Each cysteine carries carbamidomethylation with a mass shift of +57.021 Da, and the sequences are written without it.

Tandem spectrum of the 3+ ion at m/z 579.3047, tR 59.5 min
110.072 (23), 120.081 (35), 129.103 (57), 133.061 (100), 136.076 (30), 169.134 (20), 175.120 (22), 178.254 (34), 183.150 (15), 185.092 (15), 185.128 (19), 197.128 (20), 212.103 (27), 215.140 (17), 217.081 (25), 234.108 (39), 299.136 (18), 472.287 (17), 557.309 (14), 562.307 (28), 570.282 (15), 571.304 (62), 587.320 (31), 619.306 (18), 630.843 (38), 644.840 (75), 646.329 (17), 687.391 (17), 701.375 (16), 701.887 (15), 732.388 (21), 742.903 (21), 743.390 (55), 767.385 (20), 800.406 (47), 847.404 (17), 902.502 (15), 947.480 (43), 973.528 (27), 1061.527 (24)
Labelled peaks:
133.061 y1+
234.108 y2+
571.304 b10++
644.840 b11++
701.375 b12++
217.081 y2-NH3+
562.307 b10-H2O++
742.903 b13-H2O++
743.390 b13-NH3++
197.128 int(LT-H2O)
215.140 int(LT)
110.072 imm H
120.081 imm F
Top candidate: KVEFVVSHSQFLTTN
Certainty: very likely
Intensity explained: 44%
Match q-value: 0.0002
Peptide ends: one end was not made by the enzyme

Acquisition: Sampled organism(s): Moorella thermoacetica ATCC 39073. Conditions of this sample: strain: ATCC 39073. The protease used was trypsin. Fragment spectra were generated by HCD and measured on Orbitrap Fusion Lumos.